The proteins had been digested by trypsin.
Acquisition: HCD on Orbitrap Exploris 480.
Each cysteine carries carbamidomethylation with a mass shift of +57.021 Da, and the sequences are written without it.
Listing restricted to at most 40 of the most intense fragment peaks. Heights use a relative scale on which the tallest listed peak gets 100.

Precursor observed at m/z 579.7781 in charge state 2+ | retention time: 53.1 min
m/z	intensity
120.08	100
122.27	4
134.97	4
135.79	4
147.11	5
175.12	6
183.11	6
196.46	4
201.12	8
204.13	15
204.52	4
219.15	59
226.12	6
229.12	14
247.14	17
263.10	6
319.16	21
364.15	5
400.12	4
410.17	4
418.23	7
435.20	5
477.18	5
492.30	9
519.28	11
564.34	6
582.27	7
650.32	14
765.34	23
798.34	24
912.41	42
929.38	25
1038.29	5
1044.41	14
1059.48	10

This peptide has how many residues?
Its length is 10 residues.

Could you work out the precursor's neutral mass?
With 1.00728 as the proton mass, (m/z − 1.00728) × 2 = 1157.542 Da.

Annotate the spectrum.
147.11 y1 +K, 204.13 y2 +G, 319.16 y3 +D, 418.23 y4 +V, 519.28 y5 +T, 650.32 y6 +M, 765.34 y7 +D, 912.41 y8 +F, 1059.48 y9 +F, 247.14 b2 +VF, 219.15 a2, 183.11 int. TV-18, 201.12 int. TV, 263.10 int. FD, 410.17 int. FFD, 120.08 immonium F

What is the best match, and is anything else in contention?
VFFDMTVDGK (99%)

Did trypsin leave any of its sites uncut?
None were missed.

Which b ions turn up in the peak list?
b2.

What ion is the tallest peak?
The annotation at m/z 120.08 is immonium F, which stands for the immonium ion of phenylalanine.

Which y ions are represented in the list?
y1, y2, y3, y4, y5, y6, y7, y8 and y9.